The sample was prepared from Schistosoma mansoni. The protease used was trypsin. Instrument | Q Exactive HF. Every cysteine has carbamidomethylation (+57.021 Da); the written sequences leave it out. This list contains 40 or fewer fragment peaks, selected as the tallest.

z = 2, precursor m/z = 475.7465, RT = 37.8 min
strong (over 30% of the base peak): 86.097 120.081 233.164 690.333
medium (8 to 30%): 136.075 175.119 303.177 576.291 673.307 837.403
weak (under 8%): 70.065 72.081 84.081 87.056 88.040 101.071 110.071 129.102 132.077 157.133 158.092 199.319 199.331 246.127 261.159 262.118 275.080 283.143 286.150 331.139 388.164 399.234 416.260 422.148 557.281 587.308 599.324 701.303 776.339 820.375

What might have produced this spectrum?
LFNCIQR
Est. probability: 0.99

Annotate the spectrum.
175.119 is y1 | 303.177 is y2 | 416.260 is y3 | 576.291 is y4 | 690.333 is y5 | 837.403 is y6 | 261.159 is b2 | 158.092 is y1-NH3 | 286.150 is y2-NH3 | 399.234 is y3-NH3 | 673.307 is y5-NH3 | 820.375 is y6-NH3 | 233.164 is a2 | 262.118 is internal FN | 275.080 is internal NC | 388.164 is internal NCI | 422.148 is internal FNC | 86.097 is immonium L/I | 87.056 is immonium N | 101.071 is immonium Q | 120.081 is immonium F

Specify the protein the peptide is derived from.
Glutathione S-transferase 3, mitochondrial (A0A5K4FCX1), residues 64 to 70.

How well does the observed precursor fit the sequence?
The error is -2.0 ppm, given a calculated m/z of 475.7475.

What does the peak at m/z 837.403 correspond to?
It is y6 at m/z 837.403: the last 6 residues (FNCIQR), charge 1+.

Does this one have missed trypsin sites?
The peptide contains none.